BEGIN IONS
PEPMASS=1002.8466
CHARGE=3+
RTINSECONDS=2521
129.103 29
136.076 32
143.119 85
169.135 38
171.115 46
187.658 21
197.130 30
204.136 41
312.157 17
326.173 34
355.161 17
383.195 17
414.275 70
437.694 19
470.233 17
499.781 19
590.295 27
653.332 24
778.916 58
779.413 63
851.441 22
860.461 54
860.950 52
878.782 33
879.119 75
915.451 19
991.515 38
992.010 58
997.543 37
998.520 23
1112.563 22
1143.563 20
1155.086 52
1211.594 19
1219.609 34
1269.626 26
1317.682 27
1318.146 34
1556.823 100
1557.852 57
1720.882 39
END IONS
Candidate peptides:
- GLSDPVEGGNVYVYPFSIDHGFELPLGK (prob. 0.90)
Modified residues: none
Formula: C140H204N32O42
Calculated mass: 3005.4811 Da
Intensity explained: 69%
Cleavages seen: 12 of 27
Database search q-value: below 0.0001
Protein: Transcription-repair-coupling factor (mfd, A0A8S0XAI6)
Protein positions: 440-467
Observed mass: 3005.518 Da
Peaks accounted for:
204.136 → y2
414.275 → y4
997.543 → y9
1112.563 → y10
1556.823 → y14
778.916 → y14^2
860.461 → y15^2
991.515 → y17^2
1155.086 → y21^2
1219.609 → y22^2
1317.682 → y24^2
171.115 → b2
470.233 → b5
129.103 → y1-H2O
851.441 → y15-H2O^2
355.161 → b4-H2O
1269.626 → b13-H2O
143.119 → a2
169.135 → PV-CO internal
197.130 → PV internal
312.157 → DPV internal
326.173 → PVE internal
383.195 → PVEG internal
136.076 → imm Y
779.413 → y14^2+i
992.010 → y17^2+i

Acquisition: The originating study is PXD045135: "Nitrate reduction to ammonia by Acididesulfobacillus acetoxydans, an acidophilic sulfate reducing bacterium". Sample origin: Acididesulfobacillus acetoxydans. The sample: strain: DSM 29876; material: cells; medium: anoxic basal medium with glycerol and yeast extract; time: mid-exponential phase; treatment: nitrate as electron acceptor (20 mM nitrate). Protein digestion was performed with trypsin. Instrument = Orbitrap Exploris 480; fragmentation = HCD.